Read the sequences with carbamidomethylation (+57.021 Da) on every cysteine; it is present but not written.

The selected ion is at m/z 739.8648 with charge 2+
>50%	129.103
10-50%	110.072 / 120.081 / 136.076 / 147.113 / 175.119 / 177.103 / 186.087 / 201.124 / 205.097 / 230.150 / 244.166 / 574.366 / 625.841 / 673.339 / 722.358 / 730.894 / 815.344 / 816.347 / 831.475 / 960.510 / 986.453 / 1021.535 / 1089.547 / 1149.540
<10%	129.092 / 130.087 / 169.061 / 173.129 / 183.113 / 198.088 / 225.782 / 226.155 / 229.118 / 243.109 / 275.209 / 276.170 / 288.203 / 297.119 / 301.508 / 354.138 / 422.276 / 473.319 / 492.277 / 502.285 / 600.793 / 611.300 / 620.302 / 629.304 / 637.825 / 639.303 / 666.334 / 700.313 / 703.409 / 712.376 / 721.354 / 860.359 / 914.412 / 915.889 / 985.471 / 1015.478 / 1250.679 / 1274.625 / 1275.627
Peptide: GFGQEEQETGKLR, firm, 99%
Calculated monoisotopic mass: 1477.7161 Da; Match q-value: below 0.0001; From protein: ABC transporter ATP-binding protein/permease (OGH68_12480, A0ABY6I5E4); Residues: 215-227; Species: Streptomyces peucetius; Order not fixed by the main ion series: G1-F2, G3-Q4, G10-K11
Annotation:
| m/z | ion |
|---|---|
| 120.081 | imm(F) |
| 175.119 | y1 |
| 177.103 | a2 |
| 205.097 | b2 |
| 288.203 | y2 |
| 473.319 | y4 |
| 574.366 | y5 |
| 600.793 | y10-NH3^2 |
| 629.304 | y11-NH3^2 |
| 637.825 | y11^2 |
| 703.409 | y6 |
| 831.475 | y7 |
| 960.510 | y8 |
| 1089.547 | y9 |
| 1274.625 | y11 |
| 1275.627 | y11 isotope |

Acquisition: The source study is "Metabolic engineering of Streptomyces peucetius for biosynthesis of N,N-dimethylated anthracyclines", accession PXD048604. The biological material was derived from Streptomyces peucetius subsp. caesius. Digestion protease: trypsin. Instrument: Q Exactive HF, HCD.